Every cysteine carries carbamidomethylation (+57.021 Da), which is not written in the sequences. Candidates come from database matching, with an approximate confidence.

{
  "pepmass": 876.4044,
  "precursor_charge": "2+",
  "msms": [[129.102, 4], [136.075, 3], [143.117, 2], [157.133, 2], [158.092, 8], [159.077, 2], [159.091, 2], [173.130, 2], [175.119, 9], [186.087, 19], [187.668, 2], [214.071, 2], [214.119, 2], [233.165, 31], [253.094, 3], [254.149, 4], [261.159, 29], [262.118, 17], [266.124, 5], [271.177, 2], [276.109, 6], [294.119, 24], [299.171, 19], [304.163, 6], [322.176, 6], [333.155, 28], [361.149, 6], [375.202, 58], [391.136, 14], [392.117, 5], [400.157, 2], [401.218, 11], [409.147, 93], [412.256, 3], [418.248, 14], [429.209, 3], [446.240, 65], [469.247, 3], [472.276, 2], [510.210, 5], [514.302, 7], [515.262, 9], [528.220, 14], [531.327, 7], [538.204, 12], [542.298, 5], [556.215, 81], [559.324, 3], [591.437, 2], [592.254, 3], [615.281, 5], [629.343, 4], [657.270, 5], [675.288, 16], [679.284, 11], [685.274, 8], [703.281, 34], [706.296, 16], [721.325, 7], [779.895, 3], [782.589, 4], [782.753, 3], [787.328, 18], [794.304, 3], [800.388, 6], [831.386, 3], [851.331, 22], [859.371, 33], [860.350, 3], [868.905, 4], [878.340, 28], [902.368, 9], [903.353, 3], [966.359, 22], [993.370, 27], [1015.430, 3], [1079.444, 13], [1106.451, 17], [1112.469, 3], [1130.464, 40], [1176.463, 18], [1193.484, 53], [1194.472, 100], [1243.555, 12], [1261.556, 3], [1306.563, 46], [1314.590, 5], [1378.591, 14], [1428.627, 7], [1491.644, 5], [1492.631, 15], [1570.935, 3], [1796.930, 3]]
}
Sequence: unknown
Observed mass: 1750.794 Da

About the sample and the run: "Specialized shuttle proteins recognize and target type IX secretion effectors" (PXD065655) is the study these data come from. The sample under study is from Flavobacterium johnsoniae. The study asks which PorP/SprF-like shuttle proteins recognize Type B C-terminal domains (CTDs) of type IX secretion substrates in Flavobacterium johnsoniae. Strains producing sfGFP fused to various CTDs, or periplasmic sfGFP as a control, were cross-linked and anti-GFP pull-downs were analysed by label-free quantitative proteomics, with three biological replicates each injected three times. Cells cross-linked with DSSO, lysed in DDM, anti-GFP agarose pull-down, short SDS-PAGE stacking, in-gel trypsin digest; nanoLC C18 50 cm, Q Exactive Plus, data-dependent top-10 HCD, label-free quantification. Sample conditions: strain: CJ1827 (streptomycin-resistant derivative of ATCC 17061); material: cell lysate; medium: Casitone Yeast Extract (CYE); extract: anti-GFP co-immunoprecipitation after DSSO cross-linking. Cleaved with trypsin. Spectrometer: Q Exactive Plus. The peak lists were processed by MaxQuant, which moves fragments of known charge to their 1+ m/z.